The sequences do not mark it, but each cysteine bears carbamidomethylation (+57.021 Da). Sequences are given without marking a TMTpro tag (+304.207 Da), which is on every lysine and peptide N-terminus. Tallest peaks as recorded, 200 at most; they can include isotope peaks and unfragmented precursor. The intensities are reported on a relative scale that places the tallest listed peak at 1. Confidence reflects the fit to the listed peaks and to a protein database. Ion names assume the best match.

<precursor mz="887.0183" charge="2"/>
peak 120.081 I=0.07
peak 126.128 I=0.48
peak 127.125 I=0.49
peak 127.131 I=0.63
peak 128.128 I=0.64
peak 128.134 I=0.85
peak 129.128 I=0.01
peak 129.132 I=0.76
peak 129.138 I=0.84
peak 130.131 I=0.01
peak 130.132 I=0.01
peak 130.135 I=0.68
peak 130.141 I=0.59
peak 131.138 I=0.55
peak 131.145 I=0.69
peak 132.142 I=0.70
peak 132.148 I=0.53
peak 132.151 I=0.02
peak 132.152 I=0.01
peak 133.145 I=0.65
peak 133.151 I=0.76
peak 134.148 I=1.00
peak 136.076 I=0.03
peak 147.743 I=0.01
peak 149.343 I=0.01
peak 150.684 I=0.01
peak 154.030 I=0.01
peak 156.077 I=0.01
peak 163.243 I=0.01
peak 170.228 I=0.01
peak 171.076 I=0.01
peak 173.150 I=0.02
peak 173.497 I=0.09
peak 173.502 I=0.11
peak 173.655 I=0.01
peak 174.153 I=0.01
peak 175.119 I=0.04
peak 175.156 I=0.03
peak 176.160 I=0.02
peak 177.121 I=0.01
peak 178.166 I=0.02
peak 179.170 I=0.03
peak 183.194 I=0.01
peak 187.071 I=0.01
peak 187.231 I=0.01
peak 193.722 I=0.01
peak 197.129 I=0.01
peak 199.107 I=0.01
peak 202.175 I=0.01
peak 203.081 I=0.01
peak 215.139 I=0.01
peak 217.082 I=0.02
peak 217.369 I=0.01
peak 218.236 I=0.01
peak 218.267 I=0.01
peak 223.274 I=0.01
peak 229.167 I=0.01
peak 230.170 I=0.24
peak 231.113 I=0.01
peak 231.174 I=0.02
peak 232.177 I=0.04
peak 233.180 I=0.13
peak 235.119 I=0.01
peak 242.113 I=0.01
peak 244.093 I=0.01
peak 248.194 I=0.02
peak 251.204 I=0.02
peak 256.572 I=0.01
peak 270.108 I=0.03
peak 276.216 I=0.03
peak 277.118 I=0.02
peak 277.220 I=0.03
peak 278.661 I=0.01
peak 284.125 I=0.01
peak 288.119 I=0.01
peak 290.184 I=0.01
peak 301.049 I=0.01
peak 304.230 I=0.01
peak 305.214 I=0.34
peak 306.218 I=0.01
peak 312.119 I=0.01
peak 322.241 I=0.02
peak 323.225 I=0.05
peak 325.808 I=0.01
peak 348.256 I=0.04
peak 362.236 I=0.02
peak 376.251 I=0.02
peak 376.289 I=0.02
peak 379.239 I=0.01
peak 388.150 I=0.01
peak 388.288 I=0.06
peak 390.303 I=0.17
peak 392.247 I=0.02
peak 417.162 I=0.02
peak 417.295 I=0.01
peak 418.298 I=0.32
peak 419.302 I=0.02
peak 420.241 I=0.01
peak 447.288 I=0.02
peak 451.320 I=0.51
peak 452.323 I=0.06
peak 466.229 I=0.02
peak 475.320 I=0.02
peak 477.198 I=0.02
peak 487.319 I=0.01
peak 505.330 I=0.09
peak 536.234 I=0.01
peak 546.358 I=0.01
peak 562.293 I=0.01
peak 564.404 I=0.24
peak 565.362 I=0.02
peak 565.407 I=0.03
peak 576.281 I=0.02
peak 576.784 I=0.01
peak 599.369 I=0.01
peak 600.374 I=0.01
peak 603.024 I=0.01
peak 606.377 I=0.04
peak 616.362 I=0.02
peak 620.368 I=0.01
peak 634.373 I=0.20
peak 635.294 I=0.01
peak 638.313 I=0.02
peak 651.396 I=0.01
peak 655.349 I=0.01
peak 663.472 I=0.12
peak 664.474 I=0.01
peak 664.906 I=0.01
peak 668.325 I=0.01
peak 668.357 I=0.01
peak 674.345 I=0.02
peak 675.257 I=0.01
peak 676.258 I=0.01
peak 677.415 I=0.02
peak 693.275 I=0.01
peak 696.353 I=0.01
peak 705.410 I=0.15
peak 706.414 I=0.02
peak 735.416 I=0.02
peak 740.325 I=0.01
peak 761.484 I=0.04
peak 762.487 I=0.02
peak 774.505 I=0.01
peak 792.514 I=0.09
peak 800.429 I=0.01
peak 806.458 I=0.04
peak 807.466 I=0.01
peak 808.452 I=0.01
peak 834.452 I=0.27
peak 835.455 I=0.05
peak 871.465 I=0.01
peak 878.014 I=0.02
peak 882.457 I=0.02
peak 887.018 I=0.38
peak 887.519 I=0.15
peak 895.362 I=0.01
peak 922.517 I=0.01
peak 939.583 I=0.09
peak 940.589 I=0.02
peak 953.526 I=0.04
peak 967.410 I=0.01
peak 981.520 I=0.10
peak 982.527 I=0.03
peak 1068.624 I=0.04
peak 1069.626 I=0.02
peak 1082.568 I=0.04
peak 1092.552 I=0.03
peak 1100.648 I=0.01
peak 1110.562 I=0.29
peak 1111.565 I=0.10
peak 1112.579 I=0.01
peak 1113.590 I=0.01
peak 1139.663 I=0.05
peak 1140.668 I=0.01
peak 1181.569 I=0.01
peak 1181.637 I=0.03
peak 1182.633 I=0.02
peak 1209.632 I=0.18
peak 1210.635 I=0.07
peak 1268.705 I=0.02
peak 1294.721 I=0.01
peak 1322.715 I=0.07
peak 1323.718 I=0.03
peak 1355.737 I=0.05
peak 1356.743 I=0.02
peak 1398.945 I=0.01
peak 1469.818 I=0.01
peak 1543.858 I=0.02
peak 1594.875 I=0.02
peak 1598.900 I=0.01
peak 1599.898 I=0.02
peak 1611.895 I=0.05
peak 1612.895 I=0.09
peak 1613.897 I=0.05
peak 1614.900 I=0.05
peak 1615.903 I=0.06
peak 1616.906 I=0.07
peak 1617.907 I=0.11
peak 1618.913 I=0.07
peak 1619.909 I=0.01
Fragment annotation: 451.32 [y1] | 564.40 [y2] | 663.47 [y3] | 792.51 [y4] | 939.58 [y5] | 1068.62 [y6] | 1139.66 [y7] | 1268.71 [y8] | 1355.74 [y9] | 418.30 [b1] | 505.33 [b2] | 634.37 [b3] | 705.41 [b4] | 834.45 [b5] | 981.52 [b6] | 1110.56 [b7] | 1209.63 [b8] | 1322.72 [b9] | 774.51 [y4-H2O] | 487.32 [b2-H2O] | 616.36 [b3-H2O] | 1092.55 [b7-H2O] | 390.30 [a1] | 606.38 [a3] | 677.42 [a4] | 806.46 [a5] | 953.53 [a6] | 1082.57 [a7] | 1181.64 [a8] | 1294.72 [a9] | 878.01 [parent-H2O^2+] | 887.02 [parent^2+] | 217.08 [internal-SE] | 270.11 [internal-SEA-H2O] | 277.12 [internal-EF] | 288.12 [internal-SEA] | 417.16 [internal-SEAE] | 477.20 [internal-EAEF] | 120.08 [immonium F] | 305.21 [intact tag] | 126.13 [reporter] | 127.13 [reporter] | 127.13 [reporter] | 128.13 [reporter] | 128.13 [reporter] | 129.13 [reporter] | 129.13 [reporter] | 129.14 [reporter] | 130.13 [reporter] | 130.13 [reporter] | 130.14 [reporter] | 130.14 [reporter] | 131.14 [reporter] | 131.15 [reporter] | 132.14 [reporter] | 132.15 [reporter] | 132.15 [reporter] | 132.15 [reporter] | 133.15 [reporter] | 133.15 [reporter] | 134.15 [reporter] | 306.22 [intact tag isotope] | 419.30 [b1 isotope] | 452.32 [y1 isotope] | 565.41 [y2 isotope] | 664.47 [y3 isotope] | 706.41 [b4 isotope] | 807.47 [a5 isotope] | 835.46 [b5 isotope] | 887.52 [parent^2+ isotope] | 940.59 [y5 isotope] | 982.53 [b6 isotope] | 1069.63 [y6 isotope] | 1111.57 [b7 isotope] | 1140.67 [y7 isotope] | 1182.63 [a8 isotope] | 1210.64 [b8 isotope] | 1323.72 [b9 isotope] | 1356.74 [y9 isotope]
Top candidate: LSEAEFEVLK (99%)
Calculated mass: 1772.0217 Da; Intensity explained: 85%

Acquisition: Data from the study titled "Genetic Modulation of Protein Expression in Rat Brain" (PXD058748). Species sampled: Rattus norvegicus. Recorded for this sample: material: whole brain. Proteolysis: trypsin. These are HCD spectra acquired on Orbitrap Fusion.